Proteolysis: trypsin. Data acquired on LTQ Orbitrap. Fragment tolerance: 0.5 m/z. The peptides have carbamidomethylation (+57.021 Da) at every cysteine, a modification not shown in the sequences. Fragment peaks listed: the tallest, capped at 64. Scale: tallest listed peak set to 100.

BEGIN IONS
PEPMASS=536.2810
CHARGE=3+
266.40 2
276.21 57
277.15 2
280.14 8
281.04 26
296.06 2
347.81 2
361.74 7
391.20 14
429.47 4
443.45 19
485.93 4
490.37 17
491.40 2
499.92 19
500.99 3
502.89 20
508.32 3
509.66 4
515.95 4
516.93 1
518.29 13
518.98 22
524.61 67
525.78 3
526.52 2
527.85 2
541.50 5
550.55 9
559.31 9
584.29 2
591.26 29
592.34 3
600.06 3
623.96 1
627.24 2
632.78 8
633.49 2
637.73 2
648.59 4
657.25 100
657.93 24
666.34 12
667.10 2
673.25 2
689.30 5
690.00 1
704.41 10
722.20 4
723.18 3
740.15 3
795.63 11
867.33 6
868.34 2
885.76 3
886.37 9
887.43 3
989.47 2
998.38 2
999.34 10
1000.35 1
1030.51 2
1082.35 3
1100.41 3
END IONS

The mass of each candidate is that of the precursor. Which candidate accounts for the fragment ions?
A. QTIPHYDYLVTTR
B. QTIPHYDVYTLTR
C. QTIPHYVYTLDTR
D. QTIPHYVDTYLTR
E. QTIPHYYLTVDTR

E fits best. Compare the matched b and y ions: 10 for A, 11 for B, 10 for C, 10 for D and 16 for E.

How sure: confident
Peak assignments:
y2 276.21
b6-H2O²⁺ 361.74
y3 391.20
b7-H2O²⁺ 443.45
y4 490.37
y4 isotope 491.40
b8-H2O²⁺ 499.92
y8²⁺ 515.95
b9-H2O²⁺ 550.55
b9²⁺ or b5-H2O 559.31
y5 591.26
y5 isotope 592.34
y10²⁺ 632.78
b11-H2O²⁺ 657.25
b11²⁺ 666.34
y11²⁺ 689.30
y6 704.41
y12²⁺ 740.15
y7 867.33
y7 isotope 868.34
y8 1030.51